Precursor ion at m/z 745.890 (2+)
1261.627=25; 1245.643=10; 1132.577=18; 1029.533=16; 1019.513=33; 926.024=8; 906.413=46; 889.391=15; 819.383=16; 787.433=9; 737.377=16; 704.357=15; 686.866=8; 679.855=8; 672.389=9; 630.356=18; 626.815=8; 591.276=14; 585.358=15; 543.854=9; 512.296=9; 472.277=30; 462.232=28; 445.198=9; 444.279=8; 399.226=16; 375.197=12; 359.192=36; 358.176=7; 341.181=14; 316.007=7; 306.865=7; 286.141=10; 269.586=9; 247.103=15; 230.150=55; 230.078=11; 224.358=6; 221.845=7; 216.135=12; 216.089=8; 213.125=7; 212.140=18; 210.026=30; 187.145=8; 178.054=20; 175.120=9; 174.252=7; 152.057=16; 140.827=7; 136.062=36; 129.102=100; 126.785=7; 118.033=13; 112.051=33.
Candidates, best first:
1) TKEIISDIESKNN, probability 99%
PTMs: none
Monoisotopic mass: 1489.7624 Da
Share of listed intensity explained: 55%
Ion assignments: 212.140 b2-H2O, 213.125 b2-NH3, 216.135 int(SK), 230.078 y2-NH3, 230.150 b2, 247.103 y2, 341.181 b3-H2O, 358.176 y3-NH3, 359.192 b3, 375.197 y3, 444.279 a4, 445.198 y4-NH3, 462.232 y4, 472.277 b4, 585.358 b5, 591.276 y5, 672.389 b6, 679.855 b12++, 704.357 y6, 737.377 prec-NH3++, 787.433 b7, 819.383 y7, 889.391 y8-NH3, 906.413 y8, 1019.513 y9, 1029.533 b9, 1132.577 y10, 1261.627 y11

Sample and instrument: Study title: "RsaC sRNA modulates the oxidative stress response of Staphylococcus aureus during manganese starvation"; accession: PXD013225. Organism of origin: Staphylococcus aureus. The sample: material: cytoplasmic proteins; method: label-free nanoLC-MS/MS. The enzyme used for digestion was trypsin.